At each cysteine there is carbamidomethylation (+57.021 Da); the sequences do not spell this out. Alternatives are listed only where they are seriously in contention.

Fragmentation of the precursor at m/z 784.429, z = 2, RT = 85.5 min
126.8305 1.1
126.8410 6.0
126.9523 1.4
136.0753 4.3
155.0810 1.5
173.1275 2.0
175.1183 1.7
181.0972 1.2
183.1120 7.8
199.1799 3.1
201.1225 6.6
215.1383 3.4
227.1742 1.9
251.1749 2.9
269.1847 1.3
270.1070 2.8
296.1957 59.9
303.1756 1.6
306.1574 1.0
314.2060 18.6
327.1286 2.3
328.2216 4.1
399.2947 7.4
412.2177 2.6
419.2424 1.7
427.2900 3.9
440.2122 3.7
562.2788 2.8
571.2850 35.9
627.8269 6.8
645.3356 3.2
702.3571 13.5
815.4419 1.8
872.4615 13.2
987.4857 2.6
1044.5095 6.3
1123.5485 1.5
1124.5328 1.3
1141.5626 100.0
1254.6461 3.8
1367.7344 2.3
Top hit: VTLLPGDGIGPEIMR - 0.99
Calculated monoisotopic mass: 1566.8440 Da; Bonds covered: 12 of 14; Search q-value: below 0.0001; Order not fixed by the main ion series: V1-T2, P11-E12
Interpreted peaks: 175.12 y1 | 306.16 y2 | 419.24 y3 | 645.34 y5 | 702.36 y6 | 815.44 y7 | 872.46 y8 | 987.49 y9 | 1044.51 y10 | 1141.56 y11 | 571.29 y11^2 | 1254.65 y12 | 627.83 y12^2 | 1367.73 y13 | 201.12 b2 | 314.21 b3 | 427.29 b4 | 1123.55 y11-H2O | 1124.53 y11-NH3 | 562.28 y11-H2O^2 | 183.11 b2-H2O | 296.20 b3-H2O | 173.13 a2 | 399.29 a4 | 155.08 int PG | 199.18 int LL-CO | 215.14 int TL | 227.17 int LL | 270.11 int PGD | 327.13 int PGDG | 328.22 int TLL | 440.21 int PGDGI

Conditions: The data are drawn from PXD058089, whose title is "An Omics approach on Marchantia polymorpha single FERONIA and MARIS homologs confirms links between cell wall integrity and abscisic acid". Sample source (organism): Marchantia polymorpha. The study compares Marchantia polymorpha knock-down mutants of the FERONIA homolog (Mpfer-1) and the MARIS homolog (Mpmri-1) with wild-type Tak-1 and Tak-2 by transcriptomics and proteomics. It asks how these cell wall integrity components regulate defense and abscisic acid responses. Recorded for this sample: run type: fraction series; material: thallus with rhizoids; pooled conditions: Tak-1, Tak-2, Mpfer-1, Mpmri-1; extract: strong cation exchange fractionation; fraction: SCX fraction 8. Digestion: trypsin. Instrument used: Q Exactive Plus. Fragmentation used: HCD.